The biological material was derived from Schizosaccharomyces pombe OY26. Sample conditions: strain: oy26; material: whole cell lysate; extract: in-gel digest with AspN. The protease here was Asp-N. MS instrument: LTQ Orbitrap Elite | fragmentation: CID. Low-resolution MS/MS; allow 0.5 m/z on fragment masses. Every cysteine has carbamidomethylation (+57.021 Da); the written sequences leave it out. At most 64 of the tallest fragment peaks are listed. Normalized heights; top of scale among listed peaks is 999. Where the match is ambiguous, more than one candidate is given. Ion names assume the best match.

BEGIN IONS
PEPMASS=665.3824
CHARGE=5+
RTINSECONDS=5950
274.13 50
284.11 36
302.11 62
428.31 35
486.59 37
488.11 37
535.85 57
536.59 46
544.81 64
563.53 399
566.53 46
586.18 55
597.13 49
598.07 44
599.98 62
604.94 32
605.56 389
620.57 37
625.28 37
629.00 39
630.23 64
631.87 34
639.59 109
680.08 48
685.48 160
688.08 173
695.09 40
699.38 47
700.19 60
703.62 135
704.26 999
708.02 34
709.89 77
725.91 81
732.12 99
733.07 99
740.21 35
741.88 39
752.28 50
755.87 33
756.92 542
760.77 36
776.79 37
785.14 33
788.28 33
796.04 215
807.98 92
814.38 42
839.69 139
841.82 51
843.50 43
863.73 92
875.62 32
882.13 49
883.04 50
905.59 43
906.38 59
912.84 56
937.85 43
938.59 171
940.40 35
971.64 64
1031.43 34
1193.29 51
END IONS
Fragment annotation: 843.50 [y8] | 971.64 [y10 +GA] | 688.08 [y22^3+] | 725.91 [y23^3+ +I] | 302.11 [b2 +DW] | 284.11 [b2-18] | 274.13 [a2]
Hits:
  DWPLPAKMPLIGGHEGAGVVVKVGAGVTRLKIG [0.90]
PTMs: none
Calculated mass: 3321.8748 Da
Precursor mass error: +0.3 ppm
Intensity explained: 8%
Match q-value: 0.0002
Protein: Alcohol dehydrogenase (adh1, P00332)
Species: Schizosaccharomyces pombe
Observed mass: 3321.876 Da